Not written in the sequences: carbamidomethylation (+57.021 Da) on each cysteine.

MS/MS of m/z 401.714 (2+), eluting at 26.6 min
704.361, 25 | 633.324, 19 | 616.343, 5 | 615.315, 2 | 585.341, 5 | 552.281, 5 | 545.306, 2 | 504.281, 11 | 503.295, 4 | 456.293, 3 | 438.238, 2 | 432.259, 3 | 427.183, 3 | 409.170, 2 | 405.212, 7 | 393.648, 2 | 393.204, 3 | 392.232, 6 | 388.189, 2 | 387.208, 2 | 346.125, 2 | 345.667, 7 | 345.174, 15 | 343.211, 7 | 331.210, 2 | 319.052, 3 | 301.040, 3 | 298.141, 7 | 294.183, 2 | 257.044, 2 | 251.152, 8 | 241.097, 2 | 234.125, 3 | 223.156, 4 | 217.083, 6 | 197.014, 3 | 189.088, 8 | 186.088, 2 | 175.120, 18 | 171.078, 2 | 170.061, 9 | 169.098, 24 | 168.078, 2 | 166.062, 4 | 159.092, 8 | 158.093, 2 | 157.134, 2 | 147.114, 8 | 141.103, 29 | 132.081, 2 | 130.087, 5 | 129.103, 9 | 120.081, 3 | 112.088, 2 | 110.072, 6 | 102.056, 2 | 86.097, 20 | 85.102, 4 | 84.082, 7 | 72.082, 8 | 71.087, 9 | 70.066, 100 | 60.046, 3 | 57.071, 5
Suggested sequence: LHNGSFK
Est. probability: 98%
Molecular formula: C36H55N11O10 | Cleavages seen: 5 of 6 | Neutral mass: 801.413 Da | Order not fixed by the main ion series: G4-S5
Fragment assignments: 147.114 -> y1, 294.183 -> y2, 438.238 -> y4, 552.281 -> y5, 345.174 -> y6++, 251.152 -> b2, 129.103 -> y1-H2O, 130.087 -> y1-NH3, 223.156 -> a2, 393.204 -> precursor-NH3++, 60.046 -> imm(S), 84.082 -> imm(K-NH3), 86.097 -> imm(L/I), 110.072 -> imm(H), 120.081 -> imm(F)

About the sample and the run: The enzyme used for digestion was trypsin. Source instrument: Q Exactive.